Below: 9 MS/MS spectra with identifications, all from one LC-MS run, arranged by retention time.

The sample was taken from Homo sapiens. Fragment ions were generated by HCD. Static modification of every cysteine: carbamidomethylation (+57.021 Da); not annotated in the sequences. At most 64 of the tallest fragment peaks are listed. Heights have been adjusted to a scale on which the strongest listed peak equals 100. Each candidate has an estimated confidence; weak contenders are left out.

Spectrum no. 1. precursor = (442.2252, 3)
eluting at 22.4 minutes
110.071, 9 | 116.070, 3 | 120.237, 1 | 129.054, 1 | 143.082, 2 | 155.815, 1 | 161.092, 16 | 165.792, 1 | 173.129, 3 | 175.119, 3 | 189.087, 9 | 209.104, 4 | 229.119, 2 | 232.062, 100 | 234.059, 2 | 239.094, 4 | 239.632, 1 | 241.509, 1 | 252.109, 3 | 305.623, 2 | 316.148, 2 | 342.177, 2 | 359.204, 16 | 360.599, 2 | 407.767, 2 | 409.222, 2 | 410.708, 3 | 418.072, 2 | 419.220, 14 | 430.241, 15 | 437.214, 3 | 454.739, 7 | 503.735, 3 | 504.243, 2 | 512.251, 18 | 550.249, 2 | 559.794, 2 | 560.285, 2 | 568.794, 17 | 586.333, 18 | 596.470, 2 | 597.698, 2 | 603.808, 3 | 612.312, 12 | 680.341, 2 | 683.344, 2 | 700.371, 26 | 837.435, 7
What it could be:
1) TSIDAHNGVAPSR 0.99
Precursor neutral mass: 1323.654 Da
Fragment annotation:
110.071, 9 immonium H | 116.070, 3 ? | 120.237, 1 ? | 129.054, 1 ? | 143.082, 2 ? | 155.815, 1 ? | 161.092, 16 a2 | 165.792, 1 ? | 173.129, 3 ? | 175.119, 3 y1 | 189.087, 9 b2 | 209.104, 4 internal-AH | 229.119, 2 internal-ID | 232.062, 100 ? | 234.059, 2 ? | 239.094, 4 ? | 239.632, 1 ? | 241.509, 1 ? | 252.109, 3 internal-HN | 305.623, 2 ? | 316.148, 2 internal-SID | 342.177, 2 y3-NH3 | 359.204, 16 y3 | 360.599, 2 ? | 407.767, 2 ? | 409.222, 2 ? | 410.708, 3 y8-NH3++ | 418.072, 2 ? | 419.220, 14 y8++ | 430.241, 15 y4 | 437.214, 3 internal-IDAH | 454.739, 7 y9++ | 503.735, 3 y10-NH3++ | 504.243, 2 ? | 512.251, 18 y10++ | 550.249, 2 ? | 559.794, 2 y11-H2O++ | 560.285, 2 y11-NH3++ | 568.794, 17 y11++ | 586.333, 18 y6 | 596.470, 2 ? | 597.698, 2 ? | 603.808, 3 ? | 612.312, 12 y12++ | 680.341, 2 ? | 683.344, 2 y7-NH3 | 700.371, 26 y7 | 837.435, 7 y8

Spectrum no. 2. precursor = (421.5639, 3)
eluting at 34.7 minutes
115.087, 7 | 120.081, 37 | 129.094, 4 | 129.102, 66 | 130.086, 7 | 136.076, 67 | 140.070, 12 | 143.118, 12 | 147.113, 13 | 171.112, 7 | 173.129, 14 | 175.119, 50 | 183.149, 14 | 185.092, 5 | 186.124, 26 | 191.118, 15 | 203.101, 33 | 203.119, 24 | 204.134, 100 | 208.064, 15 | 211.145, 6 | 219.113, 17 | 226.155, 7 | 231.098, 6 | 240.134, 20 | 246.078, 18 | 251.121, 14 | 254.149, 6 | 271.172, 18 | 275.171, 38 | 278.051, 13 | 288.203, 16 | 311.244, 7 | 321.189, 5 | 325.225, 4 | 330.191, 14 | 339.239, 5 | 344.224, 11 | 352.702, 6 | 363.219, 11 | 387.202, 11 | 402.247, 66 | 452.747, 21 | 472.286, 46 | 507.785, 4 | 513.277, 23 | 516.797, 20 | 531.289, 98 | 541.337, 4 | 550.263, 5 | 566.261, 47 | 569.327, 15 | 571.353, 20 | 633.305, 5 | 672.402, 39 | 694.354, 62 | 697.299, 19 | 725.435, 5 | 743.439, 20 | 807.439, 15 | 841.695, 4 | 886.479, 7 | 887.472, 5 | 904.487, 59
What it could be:
1) TEKPLYENLR 0.99
Precursor neutral mass: 1261.670 Da
Fragment annotation:
115.087, 7 ? | 120.081, 37 ? | 129.094, 4 ? | 129.102, 66 ? | 130.086, 7 ? | 136.076, 67 immonium Y | 140.070, 12 ? | 143.118, 12 ? | 147.113, 13 ? | 171.112, 7 ? | 173.129, 14 ? | 175.119, 50 y1 | 183.149, 14 internal-PL-CO | 185.092, 5 ? | 186.124, 26 ? | 191.118, 15 ? | 203.101, 33 a2 | 203.119, 24 ? | 204.134, 100 ? | 208.064, 15 ? | 211.145, 6 internal-PL | 219.113, 17 ? | 226.155, 7 internal-KP | 231.098, 6 b2 | 240.134, 20 ? | 246.078, 18 ? | 251.121, 14 ? | 254.149, 6 ? | 271.172, 18 y2-NH3 | 275.171, 38 ? | 278.051, 13 ? | 288.203, 16 y2 | 311.244, 7 ? | 321.189, 5 ? | 325.225, 4 ? | 330.191, 14 ? | 339.239, 5 internal-KPL | 344.224, 11 ? | 352.702, 6 ? | 363.219, 11 ? | 387.202, 11 ? | 402.247, 66 y3 | 452.747, 21 y7++ | 472.286, 46 ? | 507.785, 4 y8-H2O++ | 513.277, 23 y4-H2O | 516.797, 20 y8++ | 531.289, 98 y4 | 541.337, 4 a5 | 550.263, 5 ? | 566.261, 47 ? | 569.327, 15 b5 | 571.353, 20 ? | 633.305, 5 ? | 672.402, 39 ? | 694.354, 62 y5 | 697.299, 19 ? | 725.435, 5 ? | 743.439, 20 ? | 807.439, 15 y6 | 841.695, 4 ? | 886.479, 7 y7-H2O | 887.472, 5 y7-NH3 | 904.487, 59 y7

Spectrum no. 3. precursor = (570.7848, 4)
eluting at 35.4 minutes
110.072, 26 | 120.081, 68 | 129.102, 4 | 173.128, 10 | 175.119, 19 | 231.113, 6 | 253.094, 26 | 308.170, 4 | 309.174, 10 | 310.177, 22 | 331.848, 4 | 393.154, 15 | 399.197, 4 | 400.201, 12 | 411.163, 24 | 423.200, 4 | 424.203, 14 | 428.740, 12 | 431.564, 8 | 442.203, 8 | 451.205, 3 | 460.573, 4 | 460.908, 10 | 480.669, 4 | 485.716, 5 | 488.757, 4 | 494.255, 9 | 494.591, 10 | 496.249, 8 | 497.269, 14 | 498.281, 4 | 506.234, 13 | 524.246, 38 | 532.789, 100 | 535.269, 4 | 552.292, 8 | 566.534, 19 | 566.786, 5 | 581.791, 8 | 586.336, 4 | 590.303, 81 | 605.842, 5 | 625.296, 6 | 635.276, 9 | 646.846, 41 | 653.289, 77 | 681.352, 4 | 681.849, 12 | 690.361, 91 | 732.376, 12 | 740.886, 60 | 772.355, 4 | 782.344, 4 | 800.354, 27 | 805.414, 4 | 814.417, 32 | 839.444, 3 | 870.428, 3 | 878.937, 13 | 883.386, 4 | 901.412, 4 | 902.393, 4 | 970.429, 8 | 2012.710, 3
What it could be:
1) HDGTIEFTSIDAHNGVAPSRR 0.99
Precursor neutral mass: 2279.110 Da
Fragment annotation:
110.072, 26 immonium H | 120.081, 68 immonium F | 129.102, 4 ? | 173.128, 10 ? | 175.119, 19 y1 | 231.113, 6 ? | 253.094, 26 b2 | 308.170, 4 ? | 309.174, 10 ? | 310.177, 22 ? | 331.848, 4 y9+++ | 393.154, 15 b4-H2O | 399.197, 4 ? | 400.201, 12 ? | 411.163, 24 b4 | 423.200, 4 ? | 424.203, 14 ? | 428.740, 12 y8++ | 431.564, 8 y12+++ | 442.203, 8 b8-H2O++ | 451.205, 3 b8++ | 460.573, 4 y13+++ | 460.908, 10 ? | 480.669, 4 ? | 485.716, 5 b9-H2O++ | 488.757, 4 y9-NH3++ | 494.255, 9 y14+++ | 494.591, 10 y14+++ 13C | 496.249, 8 a5 | 497.269, 14 y9++ | 498.281, 4 y4-NH3 | 506.234, 13 b5-H2O | 524.246, 38 b5 | 532.789, 100 y10++ | 535.269, 4 ? | 552.292, 8 ? | 566.534, 19 precursor-NH3++++ | 566.786, 5 precursor-NH3++++ 13C | 581.791, 8 y11-NH3++ | 586.336, 4 y5 | 590.303, 81 y11++ | 605.842, 5 ? | 625.296, 6 a6 | 635.276, 9 b6-H2O | 646.846, 41 y12++ | 653.289, 77 b6 | 681.352, 4 y13-H2O++ | 681.849, 12 y13-NH3++ | 690.361, 91 y13++ | 732.376, 12 y14-NH3++ | 740.886, 60 y14++ | 772.355, 4 ? | 782.344, 4 b7-H2O | 800.354, 27 b7 | 805.414, 4 y15-H2O++ | 814.417, 32 y15++ | 839.444, 3 y8-NH3 | 870.428, 3 y16-NH3++ | 878.937, 13 y16++ | 883.386, 4 b8-H2O | 901.412, 4 b8 | 902.393, 4 ? | 970.429, 8 b9-H2O | 2012.710, 3 ?

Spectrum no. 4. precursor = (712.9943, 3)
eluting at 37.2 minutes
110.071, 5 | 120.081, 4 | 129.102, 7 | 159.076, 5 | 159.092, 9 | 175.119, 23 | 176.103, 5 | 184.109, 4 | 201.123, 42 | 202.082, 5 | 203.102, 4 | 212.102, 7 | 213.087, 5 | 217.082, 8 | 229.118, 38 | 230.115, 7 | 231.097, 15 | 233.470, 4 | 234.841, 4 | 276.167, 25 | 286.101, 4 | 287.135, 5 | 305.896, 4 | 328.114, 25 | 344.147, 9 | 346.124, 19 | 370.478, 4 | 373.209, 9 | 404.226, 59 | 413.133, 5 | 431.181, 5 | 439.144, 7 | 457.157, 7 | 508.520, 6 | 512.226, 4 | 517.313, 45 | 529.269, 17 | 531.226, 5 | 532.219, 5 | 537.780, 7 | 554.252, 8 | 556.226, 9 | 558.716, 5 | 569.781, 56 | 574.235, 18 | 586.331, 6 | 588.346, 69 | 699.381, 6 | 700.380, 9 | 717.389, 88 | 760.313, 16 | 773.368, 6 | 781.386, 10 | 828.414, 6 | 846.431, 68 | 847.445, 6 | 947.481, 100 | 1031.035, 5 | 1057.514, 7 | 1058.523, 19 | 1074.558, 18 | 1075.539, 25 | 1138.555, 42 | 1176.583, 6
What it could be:
1) VEDTEWSNTQTEEAIQTR 0.99
Precursor neutral mass: 2135.961 Da
Fragment annotation:
110.071, 5 ? | 120.081, 4 ? | 129.102, 7 ? | 159.076, 5 ? | 159.092, 9 immonium W | 175.119, 23 y1 | 176.103, 5 ? | 184.109, 4 ? | 201.123, 42 a2 | 202.082, 5 internal-SN | 203.102, 4 internal-TE-CO | 212.102, 7 internal-TQ-H2O | 213.087, 5 internal-TE-H2O | 217.082, 8 internal-DT | 229.118, 38 b2 | 230.115, 7 internal-TQ | 231.097, 15 internal-TE | 233.470, 4 ? | 234.841, 4 ? | 276.167, 25 y2 | 286.101, 4 ? | 287.135, 5 ? | 305.896, 4 ? | 328.114, 25 internal-EDT-H2O | 344.147, 9 b3 | 346.124, 19 internal-EDT | 370.478, 4 ? | 373.209, 9 ? | 404.226, 59 y3 | 413.133, 5 ? | 431.181, 5 internal-TEEA | 439.144, 7 ? | 457.157, 7 ? | 508.520, 6 ? | 512.226, 4 ? | 517.313, 45 y4 | 529.269, 17 y9-H2O++ | 531.226, 5 ? | 532.219, 5 ? | 537.780, 7 ? | 554.252, 8 ? | 556.226, 9 b5-H2O | 558.716, 5 ? | 569.781, 56 ? | 574.235, 18 b5 | 586.331, 6 ? | 588.346, 69 y5 | 699.381, 6 y6-H2O | 700.380, 9 ? | 717.389, 88 y6 | 760.313, 16 b6 | 773.368, 6 y13-H2O++ | 781.386, 10 ? | 828.414, 6 y7-H2O | 846.431, 68 y7 | 847.445, 6 ? | 947.481, 100 y8 | 1031.035, 5 ? | 1057.514, 7 ? | 1058.523, 19 ? | 1074.558, 18 ? | 1075.539, 25 y9 | 1138.555, 42 ? | 1176.583, 6 y10

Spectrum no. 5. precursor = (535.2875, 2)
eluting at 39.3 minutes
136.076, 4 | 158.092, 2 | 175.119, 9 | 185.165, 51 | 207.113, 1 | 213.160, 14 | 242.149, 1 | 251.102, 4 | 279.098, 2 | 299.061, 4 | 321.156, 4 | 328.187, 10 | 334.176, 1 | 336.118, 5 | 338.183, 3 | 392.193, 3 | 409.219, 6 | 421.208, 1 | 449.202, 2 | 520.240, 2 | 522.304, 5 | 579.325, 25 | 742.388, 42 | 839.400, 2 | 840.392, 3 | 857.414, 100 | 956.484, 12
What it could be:
1) LVDYGLAYR 0.99
Precursor neutral mass: 1068.560 Da
Fragment annotation:
136.076, 4 immonium Y | 158.092, 2 y1-NH3 | 175.119, 9 y1 | 185.165, 51 a2 | 207.113, 1 ? | 213.160, 14 b2 | 242.149, 1 internal-GLA | 251.102, 4 internal-DY-CO | 279.098, 2 internal-DY | 299.061, 4 ? | 321.156, 4 y2-NH3 | 328.187, 10 b3 | 334.176, 1 internal-YGL | 336.118, 5 internal-DYG | 338.183, 3 y2 | 392.193, 3 y3-NH3 | 409.219, 6 y3 | 421.208, 1 ? | 449.202, 2 internal-DYGL | 520.240, 2 ? | 522.304, 5 y4 | 579.325, 25 y5 | 742.388, 42 y6 | 839.400, 2 y7-H2O | 840.392, 3 y7-NH3 | 857.414, 100 y7 | 956.484, 12 y8

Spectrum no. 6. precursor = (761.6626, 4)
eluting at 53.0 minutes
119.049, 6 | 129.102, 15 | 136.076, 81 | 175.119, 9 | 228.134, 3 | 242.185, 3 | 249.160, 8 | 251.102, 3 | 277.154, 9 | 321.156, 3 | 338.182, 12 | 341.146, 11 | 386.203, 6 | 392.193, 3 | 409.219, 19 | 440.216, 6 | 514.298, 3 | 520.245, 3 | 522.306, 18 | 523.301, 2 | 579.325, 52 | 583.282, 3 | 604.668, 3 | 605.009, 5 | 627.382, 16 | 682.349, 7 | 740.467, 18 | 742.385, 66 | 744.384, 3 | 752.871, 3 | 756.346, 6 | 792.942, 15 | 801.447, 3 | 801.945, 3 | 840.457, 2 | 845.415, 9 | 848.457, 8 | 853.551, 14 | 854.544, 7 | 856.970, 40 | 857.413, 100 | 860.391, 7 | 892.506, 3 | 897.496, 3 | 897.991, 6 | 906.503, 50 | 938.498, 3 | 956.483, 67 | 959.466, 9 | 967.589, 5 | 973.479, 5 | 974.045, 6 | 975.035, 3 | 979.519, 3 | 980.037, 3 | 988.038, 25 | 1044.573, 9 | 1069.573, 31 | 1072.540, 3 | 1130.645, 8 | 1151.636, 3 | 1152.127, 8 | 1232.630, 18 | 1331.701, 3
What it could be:
1) IKASNLLLNYKNPDQVYLVDYGLAYR 0.99
Precursor neutral mass: 3042.621 Da
Fragment annotation:
119.049, 6 ? | 129.102, 15 ? | 136.076, 81 immonium Y | 175.119, 9 y1 | 228.134, 3 internal-NL | 242.185, 3 b2 | 249.160, 8 internal-YL-CO | 251.102, 3 ? | 277.154, 9 internal-YL | 321.156, 3 y2-NH3 | 338.182, 12 y2 | 341.146, 11 internal-PDQ | 386.203, 6 internal-ASNL | 392.193, 3 y3-NH3 | 409.219, 19 y3 | 440.216, 6 internal-PDQV | 514.298, 3 b5 | 520.245, 3 ? | 522.306, 18 y4 | 523.301, 2 ? | 579.325, 52 y5 | 583.282, 3 ? | 604.668, 3 b16+++ | 605.009, 5 ? | 627.382, 16 b6 | 682.349, 7 ? | 740.467, 18 b7 | 742.385, 66 y6 | 744.384, 3 ? | 752.871, 3 ? | 756.346, 6 ? | 792.942, 15 b14++ | 801.447, 3 ? | 801.945, 3 ? | 840.457, 2 ? | 845.415, 9 ? | 848.457, 8 b15-NH3++ | 853.551, 14 b8 | 854.544, 7 ? | 856.970, 40 b15++ | 857.413, 100 y7 | 860.391, 7 ? | 892.506, 3 ? | 897.496, 3 b16-H2O++ | 897.991, 6 b16-NH3++ | 906.503, 50 b16++ | 938.498, 3 ? | 956.483, 67 y8 | 959.466, 9 ? | 967.589, 5 b9 | 973.479, 5 ? | 974.045, 6 ? | 975.035, 3 ? | 979.519, 3 b17-NH3++ | 980.037, 3 ? | 988.038, 25 b17++ | 1044.573, 9 b18++ | 1069.573, 31 y9 | 1072.540, 3 ? | 1130.645, 8 b10 | 1151.636, 3 b20++ | 1152.127, 8 ? | 1232.630, 18 y10 | 1331.701, 3 y11

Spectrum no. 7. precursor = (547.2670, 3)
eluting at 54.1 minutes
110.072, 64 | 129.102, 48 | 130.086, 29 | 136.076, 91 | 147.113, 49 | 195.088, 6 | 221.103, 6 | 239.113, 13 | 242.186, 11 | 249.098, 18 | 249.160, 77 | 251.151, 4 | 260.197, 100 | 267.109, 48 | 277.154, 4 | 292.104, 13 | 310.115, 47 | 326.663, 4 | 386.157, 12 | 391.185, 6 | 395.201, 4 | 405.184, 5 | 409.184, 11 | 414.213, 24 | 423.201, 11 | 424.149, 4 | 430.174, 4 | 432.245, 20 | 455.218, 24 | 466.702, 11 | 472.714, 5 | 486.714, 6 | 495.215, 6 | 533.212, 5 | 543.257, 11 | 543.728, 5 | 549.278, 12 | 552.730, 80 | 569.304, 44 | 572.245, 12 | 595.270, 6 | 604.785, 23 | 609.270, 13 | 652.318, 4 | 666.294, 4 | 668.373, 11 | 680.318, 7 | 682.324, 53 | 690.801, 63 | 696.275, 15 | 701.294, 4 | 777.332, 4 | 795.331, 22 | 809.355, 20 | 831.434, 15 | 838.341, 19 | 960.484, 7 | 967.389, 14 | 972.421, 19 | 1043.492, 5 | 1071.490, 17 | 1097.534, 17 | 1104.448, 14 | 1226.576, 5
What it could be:
1) YIHEHEYVHGDIK 0.99
Precursor neutral mass: 1638.779 Da
Fragment annotation:
110.072, 64 immonium H | 129.102, 48 y1-H2O | 130.086, 29 y1-NH3 | 136.076, 91 immonium Y | 147.113, 49 y1 | 195.088, 6 internal-HG | 221.103, 6 ? | 239.113, 13 internal-HE-CO | 242.186, 11 y2-H2O | 249.098, 18 internal-HE-H2O | 249.160, 77 a2 | 251.151, 4 internal-IH | 260.197, 100 y2 | 267.109, 48 internal-HE | 277.154, 4 b2 | 292.104, 13 ? | 310.115, 47 internal-HGD | 326.663, 4 ? | 386.157, 12 ? | 391.185, 6 ? | 395.201, 4 ? | 405.184, 5 b6++ | 409.184, 11 internal-VHGD | 414.213, 24 b3 | 423.201, 11 internal-HGDI | 424.149, 4 ? | 430.174, 4 internal-HEY | 432.245, 20 y4 | 455.218, 24 y11+++ | 466.702, 11 ? | 472.714, 5 ? | 486.714, 6 b7++ | 495.215, 6 ? | 533.212, 5 internal-HEHE | 543.257, 11 b4 | 543.728, 5 ? | 549.278, 12 y9++ | 552.730, 80 ? | 569.304, 44 y5 | 572.245, 12 ? | 595.270, 6 ? | 604.785, 23 ? | 609.270, 13 ? | 652.318, 4 a5 | 666.294, 4 ? | 668.373, 11 y6 | 680.318, 7 b5 | 682.324, 53 y11++ | 690.801, 63 b11++ | 696.275, 15 ? | 701.294, 4 ? | 777.332, 4 ? | 795.331, 22 ? | 809.355, 20 b6 | 831.434, 15 y7 | 838.341, 19 ? | 960.484, 7 y8 | 967.389, 14 ? | 972.421, 19 b7 | 1043.492, 5 a8 | 1071.490, 17 b8 | 1097.534, 17 y9 | 1104.448, 14 ? | 1226.576, 5 y10

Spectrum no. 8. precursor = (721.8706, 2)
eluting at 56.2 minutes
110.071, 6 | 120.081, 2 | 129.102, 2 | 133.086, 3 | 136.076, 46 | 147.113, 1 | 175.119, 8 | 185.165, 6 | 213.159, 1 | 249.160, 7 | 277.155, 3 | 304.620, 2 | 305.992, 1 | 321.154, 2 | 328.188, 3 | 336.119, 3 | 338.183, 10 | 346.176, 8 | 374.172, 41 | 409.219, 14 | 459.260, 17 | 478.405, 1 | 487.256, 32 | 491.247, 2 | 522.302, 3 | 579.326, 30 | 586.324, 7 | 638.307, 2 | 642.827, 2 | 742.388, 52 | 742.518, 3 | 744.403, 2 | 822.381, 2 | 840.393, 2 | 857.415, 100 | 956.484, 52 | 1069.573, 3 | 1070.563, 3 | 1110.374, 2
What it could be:
1) (pyro)-QVYLVDYGLAYR 0.99
Precursor neutral mass: 1441.727 Da
Fragment annotation:
110.071, 6 ? | 120.081, 2 ? | 129.102, 2 ? | 133.086, 3 ? | 136.076, 46 immonium Y | 147.113, 1 ? | 175.119, 8 y1 | 185.165, 6 internal-LV-CO | 213.159, 1 internal-LV | 249.160, 7 internal-YL-CO | 277.155, 3 internal-YL | 304.620, 2 ? | 305.992, 1 ? | 321.154, 2 y2-NH3 | 328.188, 3 internal-LVD | 336.119, 3 internal-DYG | 338.183, 10 y2 | 346.176, 8 a3 | 374.172, 41 b3 | 409.219, 14 y3 | 459.260, 17 a4 | 478.405, 1 ? | 487.256, 32 b4 | 491.247, 2 internal-YLVD | 522.302, 3 y4 | 579.326, 30 y5 | 586.324, 7 b5 | 638.307, 2 ? | 642.827, 2 ? | 742.388, 52 y6 | 742.518, 3 ? | 744.403, 2 ? | 822.381, 2 ? | 840.393, 2 y7-NH3 | 857.415, 100 y7 | 956.484, 52 y8 | 1069.573, 3 y9 | 1070.563, 3 ? | 1110.374, 2 ?

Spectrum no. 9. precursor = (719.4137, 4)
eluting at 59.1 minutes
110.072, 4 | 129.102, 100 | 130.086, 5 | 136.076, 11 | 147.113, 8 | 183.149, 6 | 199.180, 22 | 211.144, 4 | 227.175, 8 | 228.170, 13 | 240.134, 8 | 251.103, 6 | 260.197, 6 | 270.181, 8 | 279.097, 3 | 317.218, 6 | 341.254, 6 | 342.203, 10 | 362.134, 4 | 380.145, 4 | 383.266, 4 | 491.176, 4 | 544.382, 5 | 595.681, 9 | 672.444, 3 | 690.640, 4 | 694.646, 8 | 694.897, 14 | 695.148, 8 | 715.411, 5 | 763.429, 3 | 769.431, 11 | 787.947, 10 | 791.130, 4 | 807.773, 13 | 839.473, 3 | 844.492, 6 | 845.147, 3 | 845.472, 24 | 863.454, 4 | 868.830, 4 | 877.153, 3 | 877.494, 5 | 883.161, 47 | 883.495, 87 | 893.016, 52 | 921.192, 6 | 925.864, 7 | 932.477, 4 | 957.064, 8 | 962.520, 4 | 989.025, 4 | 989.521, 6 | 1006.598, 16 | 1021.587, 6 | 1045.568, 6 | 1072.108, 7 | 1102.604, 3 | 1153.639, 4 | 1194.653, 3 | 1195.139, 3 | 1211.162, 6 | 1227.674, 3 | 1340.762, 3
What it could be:
1) VKLLDYTEKPLYENLRDILLQGLK 0.99
Precursor neutral mass: 2873.626 Da
Fragment annotation:
110.072, 4 ? | 129.102, 100 y1-H2O | 130.086, 5 y1-NH3 | 136.076, 11 immonium Y | 147.113, 8 y1 | 183.149, 6 ? | 199.180, 22 internal-LL-CO | 211.144, 4 b2-NH3 | 227.175, 8 internal-LL | 228.170, 13 b2 | 240.134, 8 ? | 251.103, 6 internal-DY-CO | 260.197, 6 y2 | 270.181, 8 ? | 279.097, 3 internal-DY | 317.218, 6 y3 | 341.254, 6 b3 | 342.203, 10 internal-LLD | 362.134, 4 internal-DYT-H2O | 380.145, 4 internal-DYT | 383.266, 4 ? | 491.176, 4 ? | 544.382, 5 ? | 595.681, 9 y15+++ | 672.444, 3 ? | 690.640, 4 ? | 694.646, 8 y23++++ | 694.897, 14 y23++++ 13C | 695.148, 8 y23++++ 13C2 | 715.411, 5 ? | 763.429, 3 ? | 769.431, 11 y19+++ | 787.947, 10 y13++ | 791.130, 4 ? | 807.773, 13 y20+++ | 839.473, 3 ? | 844.492, 6 y14++ | 845.147, 3 ? | 845.472, 24 y21+++ | 863.454, 4 ? | 868.830, 4 ? | 877.153, 3 ? | 877.494, 5 ? | 883.161, 47 y22+++ | 883.495, 87 y22+++ 13C | 893.016, 52 y15++ | 921.192, 6 ? | 925.864, 7 y23+++ | 932.477, 4 ? | 957.064, 8 y16++ | 962.520, 4 b8 | 989.025, 4 ? | 989.521, 6 ? | 1006.598, 16 ? | 1021.587, 6 y17++ | 1045.568, 6 ? | 1072.108, 7 y18++ | 1102.604, 3 b18++ | 1153.639, 4 y19++ | 1194.653, 3 ? | 1195.139, 3 ? | 1211.162, 6 y20++ | 1227.674, 3 ? | 1340.762, 3 ?